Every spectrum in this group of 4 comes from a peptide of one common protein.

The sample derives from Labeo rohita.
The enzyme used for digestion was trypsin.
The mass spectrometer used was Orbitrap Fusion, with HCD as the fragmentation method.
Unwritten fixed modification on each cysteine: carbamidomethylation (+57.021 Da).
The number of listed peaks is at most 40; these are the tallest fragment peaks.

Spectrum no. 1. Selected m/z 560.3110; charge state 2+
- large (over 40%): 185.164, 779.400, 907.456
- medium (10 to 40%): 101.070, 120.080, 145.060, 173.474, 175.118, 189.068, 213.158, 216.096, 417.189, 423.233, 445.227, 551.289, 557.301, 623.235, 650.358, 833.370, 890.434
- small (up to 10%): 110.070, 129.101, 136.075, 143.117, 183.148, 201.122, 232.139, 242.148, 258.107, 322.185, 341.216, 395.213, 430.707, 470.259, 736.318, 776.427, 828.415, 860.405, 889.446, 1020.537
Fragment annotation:
- immonium Q, 101.070
- immonium F, 120.080
- y1+, 175.118
- a2+, 185.164
- b2+, 213.158
- internal IQ, 242.148
- internal QE, 258.107
- y2+, 322.185
- b3+, 341.216
- y3+, 423.233
- y7-H2O++, 445.227
- b4+, 470.259
- y4+, 551.289
- y5+, 650.358
- y6+, 779.400
- y7-H2O+, 889.446
- y7-NH3+, 890.434
- y7+, 907.456
- y8+, 1020.537
Best candidate: VIQEVQTFR (almost certain)

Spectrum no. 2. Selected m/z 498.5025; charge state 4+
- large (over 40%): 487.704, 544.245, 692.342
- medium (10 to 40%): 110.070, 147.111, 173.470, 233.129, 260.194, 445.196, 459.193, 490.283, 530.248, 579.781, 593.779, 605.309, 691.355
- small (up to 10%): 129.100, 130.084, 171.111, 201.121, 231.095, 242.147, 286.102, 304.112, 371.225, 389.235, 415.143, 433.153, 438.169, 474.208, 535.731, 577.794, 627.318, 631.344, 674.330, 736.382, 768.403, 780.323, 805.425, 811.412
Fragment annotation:
- immonium H, 110.070
- y1-H2O+, 129.100
- y1-NH3+, 130.084
- y1+, 147.111
- internal GL, 171.111
- a2+, 201.121
- internal TE, 231.095
- y2+, 260.194
- internal SDT-H2O, 286.102
- internal SDT, 304.112
- y3-H2O+, 371.225
- y3+, 389.235
- internal SDTE, 433.153
- internal HDNA, 438.169
- b8++, 459.193
- b9++, 487.704
- y4+, 490.283
- b10-NH3++, 535.731
- b10++, 544.245
- b11++, 593.779
- y5+, 605.309
- y6-H2O+, 674.330
- y6+, 692.342
- b7+, 780.323
- y7+, 805.425
Best candidate: VENHDNAHGLVISDTELK (almost certain)

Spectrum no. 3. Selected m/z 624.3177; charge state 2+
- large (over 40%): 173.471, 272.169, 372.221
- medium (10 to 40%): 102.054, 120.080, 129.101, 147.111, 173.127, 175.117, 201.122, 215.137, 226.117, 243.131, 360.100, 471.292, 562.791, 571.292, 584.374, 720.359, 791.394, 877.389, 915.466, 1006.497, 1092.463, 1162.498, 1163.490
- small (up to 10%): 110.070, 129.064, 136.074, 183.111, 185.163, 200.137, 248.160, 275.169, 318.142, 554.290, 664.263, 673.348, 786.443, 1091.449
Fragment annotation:
- immonium E, 102.054
- y1-H2O+, 129.101
- y1+, 147.111
- y2+, 275.169
- y3+, 372.221
- y4+, 471.292
- y5+, 584.374
- b6+, 664.263
Best candidate: SSEM(ox)NVLVPQK (almost certain)

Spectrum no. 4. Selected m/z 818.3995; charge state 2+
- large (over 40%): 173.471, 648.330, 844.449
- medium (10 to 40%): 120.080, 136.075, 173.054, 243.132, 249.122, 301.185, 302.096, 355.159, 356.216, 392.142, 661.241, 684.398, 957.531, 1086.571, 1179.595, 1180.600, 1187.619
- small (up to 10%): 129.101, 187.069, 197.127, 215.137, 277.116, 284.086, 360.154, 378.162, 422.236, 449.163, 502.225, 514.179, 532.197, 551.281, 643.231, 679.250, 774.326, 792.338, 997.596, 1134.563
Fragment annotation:
- immonium F, 120.080
- y1-H2O+, 129.101
- b2+, 173.054
- internal GE, 187.069
- internal PV, 197.127
- internal EL-CO, 215.137
- internal EL, 243.132
- internal FT, 249.122
- internal EF, 277.116
- b3-H2O+, 284.086
- b3+, 302.096
- internal PEQ, 355.159
- internal EFT-H2O, 360.154
- internal EFT, 378.162
- y3+, 422.236
- b4+, 449.163
- internal PEQF, 502.225
- b5-H2O+, 532.197
- y4+, 551.281
- y5+, 648.330
- b6-H2O+, 661.241
- b6+, 679.250
- b7-H2O+, 774.326
- b7+, 792.338
- y7+, 844.449
- y8+, 957.531
- y9+, 1086.571
- y10+, 1187.619
Best candidate: DGEFTELPVPEQFK (almost certain)

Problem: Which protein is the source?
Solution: Adenylyl cyclase-associated protein (H4Q32_006205, A0ABQ8LQF4).

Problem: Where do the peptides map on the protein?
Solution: VIQEVQTFR (124-132), VENHDNAHGLVISDTELK (338-355), SSEMNVLVPQK (441-451), DGEFTELPVPEQFK (452-465).

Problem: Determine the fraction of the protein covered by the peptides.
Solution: That is 52 of 482 residues, so 11%.